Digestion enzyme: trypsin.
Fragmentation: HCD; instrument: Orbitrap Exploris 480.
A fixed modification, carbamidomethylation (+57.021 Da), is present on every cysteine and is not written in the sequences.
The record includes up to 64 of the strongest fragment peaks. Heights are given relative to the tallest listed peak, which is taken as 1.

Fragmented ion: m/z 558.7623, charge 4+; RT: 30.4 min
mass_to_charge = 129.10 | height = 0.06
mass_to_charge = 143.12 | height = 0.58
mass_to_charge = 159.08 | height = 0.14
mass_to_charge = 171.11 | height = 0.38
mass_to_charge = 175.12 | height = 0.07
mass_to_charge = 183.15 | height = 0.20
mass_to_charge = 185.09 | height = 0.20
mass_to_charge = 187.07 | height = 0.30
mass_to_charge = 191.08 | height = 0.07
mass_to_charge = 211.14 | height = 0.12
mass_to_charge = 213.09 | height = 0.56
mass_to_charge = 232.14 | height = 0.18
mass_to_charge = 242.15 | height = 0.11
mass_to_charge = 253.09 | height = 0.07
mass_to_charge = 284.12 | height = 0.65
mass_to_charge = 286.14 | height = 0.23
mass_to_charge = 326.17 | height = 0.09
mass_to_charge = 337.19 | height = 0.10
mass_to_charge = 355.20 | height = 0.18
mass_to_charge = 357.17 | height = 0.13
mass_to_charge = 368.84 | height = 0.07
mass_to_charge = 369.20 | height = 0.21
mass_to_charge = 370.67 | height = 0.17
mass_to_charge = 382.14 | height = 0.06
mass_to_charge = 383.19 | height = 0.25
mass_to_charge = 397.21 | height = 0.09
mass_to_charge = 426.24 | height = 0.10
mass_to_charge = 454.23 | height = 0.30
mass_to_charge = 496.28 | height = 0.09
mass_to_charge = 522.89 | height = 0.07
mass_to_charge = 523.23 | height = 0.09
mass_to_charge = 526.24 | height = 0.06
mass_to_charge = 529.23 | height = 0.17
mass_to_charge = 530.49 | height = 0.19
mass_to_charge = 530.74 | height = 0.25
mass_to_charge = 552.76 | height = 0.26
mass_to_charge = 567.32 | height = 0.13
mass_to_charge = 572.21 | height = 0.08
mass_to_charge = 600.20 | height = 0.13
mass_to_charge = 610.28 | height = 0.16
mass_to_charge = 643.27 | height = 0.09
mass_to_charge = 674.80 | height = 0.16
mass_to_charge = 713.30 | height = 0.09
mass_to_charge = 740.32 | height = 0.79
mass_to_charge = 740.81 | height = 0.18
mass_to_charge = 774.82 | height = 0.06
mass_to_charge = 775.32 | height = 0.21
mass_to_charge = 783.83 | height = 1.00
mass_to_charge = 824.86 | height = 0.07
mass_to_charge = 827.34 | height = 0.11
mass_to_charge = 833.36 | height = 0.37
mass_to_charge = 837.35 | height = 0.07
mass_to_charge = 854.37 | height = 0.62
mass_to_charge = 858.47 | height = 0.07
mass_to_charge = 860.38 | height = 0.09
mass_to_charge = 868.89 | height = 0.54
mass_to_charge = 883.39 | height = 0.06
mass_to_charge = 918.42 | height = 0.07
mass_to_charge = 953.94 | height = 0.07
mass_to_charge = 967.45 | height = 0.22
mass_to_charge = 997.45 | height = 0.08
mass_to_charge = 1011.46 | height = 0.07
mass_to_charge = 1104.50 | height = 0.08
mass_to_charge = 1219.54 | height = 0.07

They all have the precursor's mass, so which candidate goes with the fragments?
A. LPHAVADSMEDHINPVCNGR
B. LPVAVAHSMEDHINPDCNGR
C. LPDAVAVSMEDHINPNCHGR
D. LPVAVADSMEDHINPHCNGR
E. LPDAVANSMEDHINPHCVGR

C

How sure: 99%
Peaks accounted for:
  143.12 internal AV-CO
  159.08 internal DA-CO
  171.11 internal AV
  175.12 y1
  183.15 a2
  185.09 internal PD-CO
  187.07 internal DA
  211.14 b2
  213.09 internal PD
  232.14 y2
  242.15 internal AVA
  253.09 internal DH
  284.12 internal PDA
  286.14 internal DAV
  326.17 b3
  368.84 y9³⁺
  369.20 y3
  370.67 y6²⁺
  382.14 internal EDH
  383.19 internal PDAV
  397.21 b4
  454.23 internal PDAVA
  496.28 b5
  522.89 y13³⁺
  523.23 y13³⁺ M+1
  529.23 y4
  530.49 y19⁴⁺
  530.74 y19⁴⁺ M+1
  552.76 y9²⁺
  567.32 b6
  610.28 y10²⁺
  643.27 y5
  674.80 y11²⁺
  740.32 y6
  774.82 y13-H2O²⁺
  775.32 y13-NH3²⁺
  783.83 y13²⁺
  824.86 y14-NH3²⁺
  833.36 y14²⁺
  837.35 y7-NH3
  854.37 y7
  860.38 y15-NH3²⁺
  868.89 y15²⁺
  918.42 y16²⁺
  953.94 y17²⁺
  967.45 y8
  1011.46 y18²⁺
  1104.50 y9
  1219.54 y10